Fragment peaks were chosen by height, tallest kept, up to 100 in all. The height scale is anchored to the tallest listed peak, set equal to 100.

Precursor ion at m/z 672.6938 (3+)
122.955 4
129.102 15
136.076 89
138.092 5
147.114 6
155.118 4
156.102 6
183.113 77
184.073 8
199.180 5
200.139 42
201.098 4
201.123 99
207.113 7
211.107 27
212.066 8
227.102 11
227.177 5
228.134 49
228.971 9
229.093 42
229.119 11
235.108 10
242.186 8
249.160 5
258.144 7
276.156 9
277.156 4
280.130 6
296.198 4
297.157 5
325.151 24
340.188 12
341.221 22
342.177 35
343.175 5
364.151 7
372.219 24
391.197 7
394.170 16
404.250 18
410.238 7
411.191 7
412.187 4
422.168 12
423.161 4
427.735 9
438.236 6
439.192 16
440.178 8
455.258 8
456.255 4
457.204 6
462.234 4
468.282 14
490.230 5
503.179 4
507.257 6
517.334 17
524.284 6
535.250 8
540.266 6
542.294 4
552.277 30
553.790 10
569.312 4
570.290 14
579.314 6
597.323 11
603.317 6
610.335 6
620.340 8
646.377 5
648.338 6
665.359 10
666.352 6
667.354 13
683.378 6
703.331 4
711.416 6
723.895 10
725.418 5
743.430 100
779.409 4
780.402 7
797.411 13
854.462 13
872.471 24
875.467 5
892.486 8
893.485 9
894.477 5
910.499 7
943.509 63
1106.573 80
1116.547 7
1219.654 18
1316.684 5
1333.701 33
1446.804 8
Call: EVNNLINIYAEPELKEK
Certainty: 99%
Next best: none close
Formula: C90H146N22O30
Calculated monoisotopic mass: 2015.0575 Da
Precursor error: +1.0 ppm
Matched intensity: 80%
Precursor neutral mass: 2015.060 Da
Order not fixed by the main ion series: E1-V2
Fragment annotation: 147.114 -> y1, 276.156 -> y2, 404.250 -> y3, 517.334 -> y4, 646.377 -> y5, 743.430 -> y6, 372.219 -> y6++, 872.471 -> y7, 943.509 -> y8, 1106.573 -> y9, 553.790 -> y9++, 1219.654 -> y10, 610.335 -> y10++, 1333.701 -> y11, 667.354 -> y11++, 723.895 -> y12++, 894.477 -> y15++, 229.119 -> b2, 457.204 -> b4, 570.290 -> b5, 683.378 -> b6, 797.411 -> b7, 910.499 -> b8, 129.102 -> y1-H2O, 258.144 -> y2-H2O, 725.418 -> y6-H2O, 854.462 -> y7-H2O, 427.735 -> y7-H2O++, 1316.684 -> y11-NH3, 211.107 -> b2-H2O, 325.151 -> b3-H2O, 439.192 -> b4-H2O, 440.178 -> b4-NH3, 552.277 -> b5-H2O, 665.359 -> b6-H2O, 666.352 -> b6-NH3, 779.409 -> b7-H2O, 892.486 -> b8-H2O, 201.123 -> a2, 542.294 -> a5, 199.180 -> int(LI-CO), 200.139 -> int(NL-CO), 201.098 -> int(NN-CO), 207.113 -> int(YA-CO), 227.102 -> int(EP), 227.177 -> int(LI), 228.134 -> int(NL), 229.093 -> int(NN), 235.108 -> int(YA), 242.186 -> int(LK), 249.160 -> int(IY-CO), 277.156 -> int(IY), 340.188 -> int(PEL), 341.221 -> int(NLI), 342.177 -> int(NNL), 364.151 -> int(YAE), 391.197 -> int(NIY), 455.258 -> int(NNLI), 462.234 -> int(NIYA), 468.282 -> int(PELK), 597.323 -> int(PELKE), 136.076 -> imm. Y, 893.485 -> b8-H2O isotope

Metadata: Sample conditions: organism: Metallosphaera javensis; material: whole cells; treatment: none (host monoculture). The digest was prepared with trypsin. The measurements used Orbitrap Exploris 480 as the mass spectrometer and HCD for fragmentation.